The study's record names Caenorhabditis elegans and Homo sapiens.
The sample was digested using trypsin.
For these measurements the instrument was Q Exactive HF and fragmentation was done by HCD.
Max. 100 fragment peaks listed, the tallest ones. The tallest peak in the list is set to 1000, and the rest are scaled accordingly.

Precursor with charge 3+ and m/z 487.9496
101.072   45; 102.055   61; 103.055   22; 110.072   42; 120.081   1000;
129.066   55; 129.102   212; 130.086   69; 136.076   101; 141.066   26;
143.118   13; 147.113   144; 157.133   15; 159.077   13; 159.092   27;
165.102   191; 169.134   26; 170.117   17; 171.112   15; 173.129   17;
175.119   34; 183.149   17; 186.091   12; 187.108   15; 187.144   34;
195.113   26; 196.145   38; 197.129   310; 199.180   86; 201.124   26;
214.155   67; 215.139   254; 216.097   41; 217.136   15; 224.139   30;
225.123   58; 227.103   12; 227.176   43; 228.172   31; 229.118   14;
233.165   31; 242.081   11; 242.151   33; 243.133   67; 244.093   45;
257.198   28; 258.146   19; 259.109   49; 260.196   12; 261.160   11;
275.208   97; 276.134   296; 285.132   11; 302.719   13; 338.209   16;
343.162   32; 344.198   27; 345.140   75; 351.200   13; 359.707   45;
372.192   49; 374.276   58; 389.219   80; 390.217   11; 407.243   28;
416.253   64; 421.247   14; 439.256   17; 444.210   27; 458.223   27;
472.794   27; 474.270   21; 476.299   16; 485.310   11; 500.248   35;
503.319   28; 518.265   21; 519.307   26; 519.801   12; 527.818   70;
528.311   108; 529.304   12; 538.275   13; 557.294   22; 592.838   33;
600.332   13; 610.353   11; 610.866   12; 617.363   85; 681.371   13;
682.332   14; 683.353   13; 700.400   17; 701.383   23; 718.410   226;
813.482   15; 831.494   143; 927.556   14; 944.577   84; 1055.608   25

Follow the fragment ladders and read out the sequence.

With m/z 487.9496 and charge 3+, the precursor has a neutral mass of 1460.827 Da.

y series from the C-terminal end, starting value H2O + H+ (19.018):
y1 147.113: +128.095 = K
y2 275.208: +128.095 = K
y3 374.276: +99.068 = V
y4 503.319: +129.043 = E
y5 617.363: +114.044 = N
y6 718.410: +101.047 = T
y7 831.494: +113.084 = L/I
y8 944.577: +113.083 = L/I
Going from the last y ion to the whole peptide (MH+): 517.26 = unidentified residues

b series, read from the N-terminus, beginning at a proton (1.007):
b2 243.133: +242.126 = a gap that may be E + L/I, or K + N (this step gives no order)
b4 518.265: +275.132 = a gap that may be F + Q, or K + M(+15.99) (this step gives no order)

So far the sequence reads (242.126 Da)(275.132 Da)LLTNEVKK, with masses in place of the unread parts. Read L as L or I.

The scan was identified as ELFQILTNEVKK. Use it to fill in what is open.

- EL: calculated 242.127, observed 242.126
- FQ: calculated 275.127, observed 275.132
Calculated mass 1460.824 Da; observed 1460.827 Da.

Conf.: firm, 99%
Fragment assignments: 147.113 -> y1, 275.208 -> y2, 374.276 -> y3, 503.319 -> y4, 617.363 -> y5, 718.410 -> y6, 359.707 -> y6 2+, 831.494 -> y7, 416.253 -> y7 2+, 944.577 -> y8, 472.794 -> y8 2+, 610.353 -> y10 2+, 243.133 -> b2, 518.265 -> b4, 129.102 -> y1-H2O, 130.086 -> y1-NH3, 257.198 -> y2-H2O, 485.310 -> y4-H2O, 600.332 -> y5-NH3, 700.400 -> y6-H2O, 701.383 -> y6-NH3, 351.200 -> y6-NH3 2+, 813.482 -> y7-H2O, 407.243 -> y7-H2O 2+, 927.556 -> y8-NH3, 1055.608 -> y9-NH3, 527.818 -> y9-H2O 2+, 528.311 -> y9-NH3 2+, 225.123 -> b2-H2O, 372.192 -> b3-H2O, 500.248 -> b4-H2O, 102.055 -> a1, 215.139 -> a2, 199.180 -> internal IL-CO, 201.124 -> internal EV-CO, 214.155 -> internal QI-CO, 216.097 -> internal TN, 227.176 -> internal IL, 228.172 -> internal VK, 229.118 -> internal EV, 233.165 -> internal LF-CO, 242.151 -> internal QI, 244.093 -> internal NE, 261.160 -> internal LF, 276.134 -> internal FQ, 343.162 -> internal NEV, 345.140 -> internal TNE, 389.219 -> internal LFQ, 444.210 -> internal TNEV, 458.223 -> internal LTNE, 101.072 -> imm(Q), 120.081 -> imm(F)